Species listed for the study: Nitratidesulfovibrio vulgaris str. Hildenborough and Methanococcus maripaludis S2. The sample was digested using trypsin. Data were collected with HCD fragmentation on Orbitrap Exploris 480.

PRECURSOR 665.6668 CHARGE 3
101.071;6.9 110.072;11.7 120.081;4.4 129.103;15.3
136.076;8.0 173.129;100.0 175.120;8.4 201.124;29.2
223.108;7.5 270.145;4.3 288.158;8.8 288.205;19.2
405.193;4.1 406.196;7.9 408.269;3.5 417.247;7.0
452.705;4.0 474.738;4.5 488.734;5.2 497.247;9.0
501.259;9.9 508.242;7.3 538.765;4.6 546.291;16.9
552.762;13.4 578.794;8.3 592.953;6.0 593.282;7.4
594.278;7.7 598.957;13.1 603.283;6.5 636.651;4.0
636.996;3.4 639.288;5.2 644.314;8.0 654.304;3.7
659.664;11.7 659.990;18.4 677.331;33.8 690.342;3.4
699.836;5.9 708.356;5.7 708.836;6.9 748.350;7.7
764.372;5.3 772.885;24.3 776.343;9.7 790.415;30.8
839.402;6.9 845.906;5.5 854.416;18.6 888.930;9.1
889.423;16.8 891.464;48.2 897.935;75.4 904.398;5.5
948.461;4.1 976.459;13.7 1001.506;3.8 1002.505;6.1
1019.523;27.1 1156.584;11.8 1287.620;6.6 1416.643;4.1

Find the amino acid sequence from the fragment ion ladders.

The precursor has m/z 665.6668 and charge 3+, which gives a neutral mass of 1993.979 Da.

y series from the C-terminal end, starting value H2O + H+ (19.018):
y1 175.120: +156.102 = R
y2 288.205: +113.085 = L/I
y3 417.247: +129.042 = E
y4 546.291: +129.044 = E
y5 677.331: +131.040 = M
y6 790.415: +113.084 = L/I
y7 891.464: +101.049 = T
y8 1019.523: +128.059 = Q
y9 1156.584: +137.061 = H
y10 1287.620: +131.036 = M
Mass difference, last y ion to MH+: 707.37 = an unassigned stretch

From the N-terminus, the b series, with one proton (1.007) as its origin:
b2 201.124: +200.117 = a gap that may be L/I + S, or T + V (this step gives no order)
b3 288.158: +87.034 = S
b? 708.356: +420.198 = an unassigned stretch
b? 839.402: +131.046 = M
b? 976.459: +137.057 = H

So far the sequence reads <gap 200.117>S<gap 420.198>MHQTLMEELR, with masses in place of the unread parts. L = Leu or Ile.

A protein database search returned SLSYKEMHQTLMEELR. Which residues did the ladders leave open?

200.117: SL, 200.116 by calculation
420.198: YKE, 420.201 by calculation
Peptide mass: 1993.960 Da (calculated).

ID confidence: 0.99
Peak labels:
  173.129 a2
  897.935 y14 2+
  891.464 y7
  677.331 y5
  790.415 y6
  201.124 b2
  1019.523 y8
  772.885 y12 2+
  288.205 y2
  854.416 y13 2+
  659.990 parent-NH3 3+
  546.291 y4
  889.423 y14-NH3 2+
  976.459 b8
  552.762 b9 2+
  598.957 y14 3+
  1156.584 y9
  659.664 parent-H2O 3+
  110.072 immonium H
  501.259 y8-H2O 2+
  888.930 y14-H2O 2+
  288.158 b3
  175.120 y1
  578.794 y9 2+
  136.076 immonium Y
  644.314 y10 2+
  594.278 b10-H2O 2+
  508.242 internal SYKE
  417.247 y3
  839.402 b7
  101.071 immonium Q
  708.836 y11 2+
  1287.620 y10
  603.283 b10 2+
  1002.505 y8-NH3
  699.836 y11-H2O 2+
  708.356 b6
  845.906 y13-NH3 2+
  764.372 y12-NH3 2+
  488.734 b8 2+
  270.145 b3-H2O
  948.461 a8
  636.651 y15 3+
  1001.506 y8-H2O
  690.342 b6-H2O